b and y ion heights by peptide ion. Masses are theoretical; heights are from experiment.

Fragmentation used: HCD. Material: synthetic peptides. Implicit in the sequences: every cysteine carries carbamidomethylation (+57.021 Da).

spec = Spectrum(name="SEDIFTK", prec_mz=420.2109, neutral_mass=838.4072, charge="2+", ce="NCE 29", mz=np.array([752.383, 623.340, 508.313, 395.229, 332.109, 248.160, 217.082, 147.113]), intensity=np.array([19, 100, 22, 51, 18, 45, 38, 15]), label=["y6", "y5", "y4", "y3", "b3", "y2", "b2", "y1"])

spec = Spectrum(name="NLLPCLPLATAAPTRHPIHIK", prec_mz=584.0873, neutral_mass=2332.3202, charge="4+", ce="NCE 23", mz=np.array([948.535, 868.520, 811.978, 763.452, 711.386, 706.910, 702.738, 671.391, 665.044, 620.867, 585.349, 549.830, 541.654, 341.218, 228.134]), intensity=np.array([1, 3, 12, 1, 2, 5, 25, 4, 100, 2, 2, 2, 5, 17, 13]), label=["y17(2+)", "y16(2+)", "y15(2+)", "y14(2+)", "b6", "y13(2+)", "y19(3+)", "y12(2+)", "y18(3+)", "y11(2+)", "y10(2+)", "y9(2+)", "y15(3+)", "b3", "b2"])

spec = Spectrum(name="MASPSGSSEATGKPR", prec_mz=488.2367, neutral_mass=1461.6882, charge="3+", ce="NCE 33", mz=np.array([1173.586, 1076.533, 989.501, 932.480, 845.448, 758.416, 666.331, 630.813, 629.373, 587.297, 558.336, 538.770, 495.254, 466.743, 457.288, 423.227, 400.267, 379.711, 315.190, 290.117, 279.672, 272.172, 229.148, 203.085, 175.119]), intensity=np.array([2, 23, 18, 8, 15, 11, 6, 39, 26, 100, 26, 49, 24, 7, 25, 7, 4, 1, 7, 18, 6, 20, 2, 35, 3]), label=["y12", "y11", "y10", "y9", "y8", "y7", "y14(2+)", "y13(2+)", "y6", "y12(2+)", "y5", "y11(2+)", "y10(2+)", "y9(2+)", "y4", "y8(2+)", "y3", "y7(2+)", "y6(2+)", "b3", "y5(2+)", "y2", "y4(2+)", "b2", "y1"])

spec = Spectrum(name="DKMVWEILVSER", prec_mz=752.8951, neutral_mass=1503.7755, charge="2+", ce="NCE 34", mz=np.array([1261.661, 1130.620, 1031.552, 1015.528, 902.444, 845.473, 789.360, 716.430, 695.382, 660.317, 603.346, 490.262, 474.238, 391.194, 375.170, 304.162, 244.129, 175.119]), intensity=np.array([27, 44, 100, 3, 5, 53, 3, 33, 3, 5, 24, 16, 27, 15, 45, 4, 43, 35]), label=["y10", "y9", "y8", "b8", "b7", "y7", "b6", "y6", "y11(2+)", "b5", "y5", "y4", "b4", "y3", "b3", "y2", "b2", "y1"])

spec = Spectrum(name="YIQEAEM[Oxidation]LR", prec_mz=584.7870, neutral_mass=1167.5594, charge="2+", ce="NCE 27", mz=np.array([1005.503, 892.419, 764.361, 635.318, 605.293, 564.281, 534.256, 503.255, 446.713, 435.238, 405.213, 318.163, 288.203, 277.155, 175.119]), intensity=np.array([4, 100, 54, 32, 2, 17, 4, 8, 28, 9, 16, 6, 6, 32, 7]), label=["y8", "y7", "y6", "y5", "b5", "y4", "b4", "y8(2+)", "y7(2+)", "y3", "b3", "y5(2+)", "y2", "b2", "y1"])

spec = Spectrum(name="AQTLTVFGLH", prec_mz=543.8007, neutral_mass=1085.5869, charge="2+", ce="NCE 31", mz=np.array([887.499, 786.451, 673.367, 572.319, 515.282, 508.282, 473.251, 326.182, 301.151, 269.161, 200.103, 156.077]), intensity=np.array([91, 32, 68, 29, 3, 4, 61, 35, 35, 14, 98, 100]), label=["y8", "y7", "y6", "y5", "b5", "y9(2+)", "y4", "y3", "b3", "y2", "b2", "y1"])

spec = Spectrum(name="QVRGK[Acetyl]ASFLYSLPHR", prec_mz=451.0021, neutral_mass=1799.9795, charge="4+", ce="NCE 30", mz=np.array([1029.584, 916.500, 885.494, 772.410, 769.432, 682.399, 611.362, 609.347, 522.315, 515.296, 458.754, 443.251, 441.257, 427.231, 409.231, 386.709, 385.219, 344.859, 341.703, 312.178, 306.185, 261.661, 228.134, 205.119, 175.119]), intensity=np.array([6, 12, 6, 27, 4, 5, 4, 49, 11, 5, 8, 3, 25, 6, 100, 6, 1, 1, 2, 8, 1, 1, 2, 22, 20]), label=["b9", "b8", "y7", "y6", "b7", "b6", "b5", "y5", "y4", "b9(2+)", "b8(2+)", "y7(2+)", "b4", "b11(3+)", "y3", "y6(2+)", "b7(2+)", "y8(3+)", "b6(2+)", "y2", "b5(2+)", "y4(2+)", "b2", "y3(2+)", "y1"])